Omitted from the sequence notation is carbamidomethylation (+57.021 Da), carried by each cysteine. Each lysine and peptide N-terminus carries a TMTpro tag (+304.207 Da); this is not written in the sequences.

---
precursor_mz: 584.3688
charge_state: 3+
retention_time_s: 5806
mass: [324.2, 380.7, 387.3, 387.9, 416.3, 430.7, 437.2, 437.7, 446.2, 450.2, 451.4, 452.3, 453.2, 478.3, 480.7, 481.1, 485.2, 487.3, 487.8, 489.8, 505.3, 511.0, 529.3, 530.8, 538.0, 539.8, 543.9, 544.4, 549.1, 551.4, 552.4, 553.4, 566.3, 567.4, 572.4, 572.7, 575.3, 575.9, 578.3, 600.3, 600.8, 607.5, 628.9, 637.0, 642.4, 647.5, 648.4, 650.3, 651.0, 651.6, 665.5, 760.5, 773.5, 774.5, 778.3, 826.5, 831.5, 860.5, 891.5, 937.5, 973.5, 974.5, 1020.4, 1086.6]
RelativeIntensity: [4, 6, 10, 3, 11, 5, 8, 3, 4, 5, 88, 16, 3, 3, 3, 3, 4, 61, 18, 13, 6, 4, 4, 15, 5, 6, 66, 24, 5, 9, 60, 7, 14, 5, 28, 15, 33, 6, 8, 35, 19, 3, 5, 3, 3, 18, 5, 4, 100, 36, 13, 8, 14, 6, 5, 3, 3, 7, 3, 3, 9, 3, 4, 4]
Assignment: GELNIAALLTK [very high, 99%]
Elemental formula: C67[13C]14H141N15[15N]4O22
Matched intensity: 56%
Bonds covered: 5 of 10
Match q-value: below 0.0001
Protein match: Quinone oxidoreductase (KY5_4126, A0A291QCE0)
Protein positions: 245-255
Species: Streptomyces formicae
Observed mass: 1750.085 Da
Residues the ladder does not order: G1-I5
Peak identities:
416.3	b5^2+ or y5-H2O^2+
451.4	y1
452.3	y1 isotope
487.3	b7^2+
543.9	b8^2+
552.4	y2
553.4	y2 isotope
600.3	b9^2+
647.5	y3-H2O
648.4	y3-H2O isotope
651.0	b10^2+
665.5	y3
760.5	y4-H2O
831.5	b5
973.5	b7
974.5	b7 isotope
1086.6	b8

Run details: The sample is from Streptomyces formicae. Recorded for this sample: material: whole-cell biomass; medium: SFM agar; time: 5 days growth. Digestion: trypsin. How were the spectra acquired? On Orbitrap Eclipse, using CID. Expect fragment mass errors of up to 0.5 m/z.